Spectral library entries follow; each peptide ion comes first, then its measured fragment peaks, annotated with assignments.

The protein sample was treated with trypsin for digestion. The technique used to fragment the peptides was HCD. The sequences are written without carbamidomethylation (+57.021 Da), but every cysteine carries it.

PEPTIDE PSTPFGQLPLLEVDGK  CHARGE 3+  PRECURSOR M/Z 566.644
120.081	46	imm F
129.066	10	?
129.102	18	y_1-H2O
130.066	4	?
130.086	6	y_1-NH3
136.076	45	?
147.113	10	y_1
159.091	7	?
167.082	6	b_2-H2O
173.129	6	?
175.119	4	?
183.113	4	?
183.149	43	internal-LP-CO
186.087	19	internal-GQ
186.124	4	y_2-H2O
187.108	4	y_2-NH3
187.144	4	?
197.129	8	?
199.181	6	internal-LL-CO
201.124	6	?
204.135	37	y_2
211.145	39	internal-LP
211.180	16	?
215.139	7	internal-LE-CO
217.134	12	internal-PF-CO
226.119	6	?
227.176	6	internal-LL
239.176	14	?
243.134	15	internal-LE
245.129	13	internal-PF
249.160	4	?
250.119	4	?
251.104	4	?
254.151	4	?
265.635	6	?
268.130	14	b_3-H2O
283.142	10	?
286.140	8	b_3
294.145	14	?
301.153	4	y_3-H2O
302.117	5	?
302.150	10	internal-PFG
302.658	7	?
311.138	4	?
319.159	26	y_3
324.229	17	internal-LPL
328.166	6	?
333.157	7	internal-FGQ
339.166	15	?
342.203	5	internal-LEV
348.186	4	?
356.217	5	internal-LLE
358.175	4	?
383.195	5	b_4
400.222	4	y_4-H2O
402.213	11	?
414.716	4	?
418.230	27	y_4
420.227	4	?
425.278	4	?
430.209	37	internal-PFGQ
435.750	28	y_8++
453.271	34	internal-PLLE
457.233	5	internal-LEVD
472.220	4	?
485.308	5	?
486.237	4	?
494.237	5	?
502.264	6	a_5
512.250	7	b_5-H2O
526.272	4	?
529.263	12	y_5-H2O
529.893	5	?
530.262	26	b_5
543.295	8	internal-PFGQL
547.274	28	y_5
547.903	9	?
551.262	10	?
552.340	13	internal-PLLEV
569.274	8	b_6-H2O
583.253	5	?
587.286	5	b_6
604.308	17	?
627.345	5	?
631.378	4	?
660.356	59	y_6
667.367	17	internal-PLLEVD
679.319	28	?
697.329	23	b_7-H2O
715.343	33	b_7
730.452	6	?
761.434	20	?
773.441	33	y_7
800.427	3	a_8
810.428	4	?
828.431	11	b_8
852.484	6	y_8-H2O
870.319	4	?
870.493	100	y_8
892.470	8	?
Match confidence: 99%

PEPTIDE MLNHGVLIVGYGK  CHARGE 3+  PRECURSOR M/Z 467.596
101.072	16	?
102.056	26	?
104.053	43	imm M
110.072	56	imm H
119.050	6	?
120.081	57	?
129.066	5	?
129.093	5	?
129.103	71	y_1-H2O
130.050	6	?
130.087	43	y_1-NH3
133.043	6	?
136.076	78	imm Y
141.102	6	?
143.118	8	?
145.097	6	?
147.113	62	y_1
157.134	9	?
158.092	6	?
159.077	7	?
159.092	10	?
169.097	9	?
169.134	10	?
171.113	6	?
172.115	7	?
173.129	14	?
175.119	26	?
183.113	9	?
185.165	21	internal-VL-CO
186.124	16	y_2-H2O
187.108	7	y_2-NH3
187.144	10	?
193.098	12	internal-GY-CO
195.088	5	internal-HG
197.129	21	?
199.181	100	internal-LI-CO
201.124	16	?
204.135	64	y_2
207.113	9	?
213.160	12	internal-VL
215.139	16	?
217.137	21	a_2
221.092	6	internal-GY
226.119	5	?
227.176	17	internal-LI
228.134	10	internal-LN
228.651	6	?
233.128	5	?
235.108	10	?
243.132	11	?
246.181	10	?
249.160	5	?
252.109	9	internal-NH
253.131	5	?
260.197	8	?
261.157	7	?
262.146	6	y_5++
270.181	9	internal-GVL
278.114	10	internal-GYG
309.130	6	internal-NHG
312.668	20	?
327.203	6	?
349.151	29	?
353.183	6	?
367.198	25	y_3
369.211	9	?
376.207	7	?
389.183	8	?
402.221	9	?
407.241	7	internal-HGVL
408.200	9	internal-NHGV
424.220	81	y_4
434.238	7	?
456.293	15	?
461.266	6	?
462.233	18	?
487.261	7	?
496.233	8	b_4
506.267	5	?
521.281	8	?
523.288	64	y_5
534.254	10	?
549.286	7	?
553.254	24	b_5
581.840	5	?
586.328	6	?
607.297	5	?
624.328	12	a_6
634.367	7	?
636.372	22	y_6
652.324	45	b_6
685.399	16	?
707.409	52	?
737.410	7	a_7
751.403	9	?
765.409	33	b_7
784.468	8	?
820.462	9	?
821.478	5	?
905.552	5	y_9
Match confidence: 99%

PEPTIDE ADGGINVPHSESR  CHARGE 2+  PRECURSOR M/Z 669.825
94.854	2	?
101.072	3	?
103.676	2	?
110.072	7	imm H
113.729	2	?
129.103	5	?
133.043	9	?
133.060	2	?
136.076	5	?
141.066	3	?
143.119	4	?
147.113	5	?
152.208	2	?
169.098	4	?
175.119	11	y_1
185.129	4	?
186.124	5	?
187.071	4	b_2
200.140	3	internal-IN-CO
215.139	4	?
227.761	3	?
228.135	7	internal-IN
230.077	5	internal-DGG
235.087	3	?
235.119	5	internal-PH
244.094	3	b_3
251.139	6	?
255.110	4	?
255.133	3	?
256.093	3	?
260.093	2	?
262.152	13	y_2
283.104	4	b_4-H2O
285.156	4	internal-GIN
297.158	3	?
298.140	4	?
301.114	14	b_4
308.160	8	?
311.172	3	internal-NVP
325.150	3	?
331.142	3	?
342.179	5	internal-GGIN
345.162	5	?
355.162	4	?
356.172	3	?
356.674	7	y_6++
365.129	8	?
368.193	5	?
386.202	11	a_5
389.216	3	?
411.220	4	?
414.201	4	b_5
436.163	3	?
446.391	3	?
468.190	18	?
478.225	7	y_4
486.293	6	?
521.254	4	?
528.241	3	b_6
539.225	4	?
555.365	7	?
556.288	3	?
568.275	3	y_11-NH3++
582.286	3	?
600.125	3	?
604.337	4	?
615.287	7	y_5
627.310	4	b_7
646.395	3	?
652.312	28	?
695.322	5	y_6-NH3
712.338	100	y_6
811.399	8	y_7
887.427	3	?
925.451	27	y_8
936.419	5	?
1038.524	4	y_9
1152.576	4	y_11
Match confidence: 99%

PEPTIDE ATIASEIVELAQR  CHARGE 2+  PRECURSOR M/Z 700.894
101.072	21	imm Q
102.056	35	imm E
103.055	9	?
104.053	32	?
110.072	32	?
120.081	100	?
129.102	25	?
130.086	21	?
136.076	44	?
147.113	28	?
159.092	28	?
169.133	12	?
170.092	10	?
173.092	24	b_2
173.128	16	?
175.119	29	y_1
185.165	13	?
187.143	9	?
199.182	12	?
200.104	9	?
201.123	17	?
203.102	8	?
211.144	20	?
212.103	13	?
215.140	14	?
228.134	29	?
229.119	9	?
243.134	22	?
246.156	9	?
258.108	11	?
258.146	15	?
268.165	22	b_3-H2O
303.175	9	y_2
335.174	19	?
375.222	9	?
392.198	11	?
435.727	10	?
473.281	24	?
487.300	11	y_4
507.224	35	?
616.343	15	y_5
620.306	22	?
668.382	10	?
715.406	11	y_6
733.387	11	?
735.375	29	?
767.348	16	?
768.361	15	?
785.363	20	?
828.490	17	y_7
847.425	27	?
848.454	14	?
852.408	10	?
898.445	18	?
960.500	14	?
987.494	16	?
1027.482	29	?
1044.566	29	y_9
1115.602	20	y_10
1140.558	14	?
Match confidence: 99%